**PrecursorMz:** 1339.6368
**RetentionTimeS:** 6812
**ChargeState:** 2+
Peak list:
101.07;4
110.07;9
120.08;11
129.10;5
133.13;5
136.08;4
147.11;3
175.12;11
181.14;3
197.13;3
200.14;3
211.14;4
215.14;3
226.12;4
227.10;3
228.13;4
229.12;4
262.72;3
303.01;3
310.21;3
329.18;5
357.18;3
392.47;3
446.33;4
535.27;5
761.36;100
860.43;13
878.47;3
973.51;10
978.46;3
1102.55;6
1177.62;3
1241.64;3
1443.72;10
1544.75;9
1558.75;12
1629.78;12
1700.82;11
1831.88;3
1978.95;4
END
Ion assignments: 120.08: F immonium | 175.12: y1 | 197.13: b2-H2O | 200.14: internal NL-CO | 215.14: b2 | 227.10: internal PE | 228.13: internal NL | 310.21: internal LVP | 329.18: b3 | 357.18: internal NLE | 535.27: y4 | 761.36: y6 | 860.43: y7 | 973.51: y8 | 978.46: b8 | 1102.55: y9 | 1443.72: y12 | 1558.75: y13 | 1629.78: y14 | 1700.82: y15 | 1831.88: y16
Top candidate: LTNLEEFMAAN(+0.98)NNLELVPESLC(+57.02)R, probable
PTMs: deamidation on N11 and carbamidomethylation on C22
Error: -5.1 ppm
Explained intensity: 75%
Backbone bonds with an ion: 13 of 22
Protein's organism: Homo sapiens
Measured neutral mass: 2677.259 Da

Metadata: The sample originates from Homo sapiens. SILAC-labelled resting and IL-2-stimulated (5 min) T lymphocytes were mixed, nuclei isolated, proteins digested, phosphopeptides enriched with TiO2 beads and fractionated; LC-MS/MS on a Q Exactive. enzyme=trypsin. These are HCD spectra.